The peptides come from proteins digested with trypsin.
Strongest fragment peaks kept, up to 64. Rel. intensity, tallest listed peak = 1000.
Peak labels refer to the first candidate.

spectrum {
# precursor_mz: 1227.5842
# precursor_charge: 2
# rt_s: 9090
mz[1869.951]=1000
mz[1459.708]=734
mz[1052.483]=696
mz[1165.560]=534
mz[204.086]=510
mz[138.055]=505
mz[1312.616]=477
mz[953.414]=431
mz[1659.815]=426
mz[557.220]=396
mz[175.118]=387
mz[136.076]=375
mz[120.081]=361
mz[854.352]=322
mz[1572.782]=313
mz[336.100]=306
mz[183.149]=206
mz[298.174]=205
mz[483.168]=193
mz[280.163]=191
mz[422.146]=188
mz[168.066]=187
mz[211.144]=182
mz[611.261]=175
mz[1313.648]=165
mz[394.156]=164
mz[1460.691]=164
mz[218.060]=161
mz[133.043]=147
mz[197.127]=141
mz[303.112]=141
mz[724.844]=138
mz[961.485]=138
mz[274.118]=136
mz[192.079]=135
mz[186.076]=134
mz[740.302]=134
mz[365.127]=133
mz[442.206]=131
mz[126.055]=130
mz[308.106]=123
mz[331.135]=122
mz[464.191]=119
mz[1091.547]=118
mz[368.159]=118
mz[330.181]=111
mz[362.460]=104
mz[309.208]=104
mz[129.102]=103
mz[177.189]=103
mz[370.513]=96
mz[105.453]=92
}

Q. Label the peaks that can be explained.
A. 175.12: y1, 464.19: y3, 611.26: y4, 740.30: y5, 854.35: y6, 953.41: y7, 1052.48: y8, 1165.56: y9, 1312.62: y10, 1459.71: y11, 1572.78: y12, 1659.82: y13, 1869.95: y15, 218.06: b2, 365.13: b3, 422.15: b4, 394.16: a4, 183.15: internal PL-CO, 211.14: internal PL, 280.16: internal PLS-H2O, 298.17: internal PLS, 308.11: internal C(cam)F, 368.16: internal FGY, 120.08: F immonium, 133.04: C(cam) immonium, 136.08: Y immonium

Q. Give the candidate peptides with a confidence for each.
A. {"GC(cam)FGYPLSIFFIVVNEFC(cam)ER": "99%"}

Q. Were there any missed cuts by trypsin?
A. No.

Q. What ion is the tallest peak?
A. The signal at m/z 1869.951 is annotated y15: the last 15 residues (PLSIFFIVVNEFCER), charge 1+.

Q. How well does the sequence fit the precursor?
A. The m/z should be 1227.5847 in theory, so the error is -0.4 ppm.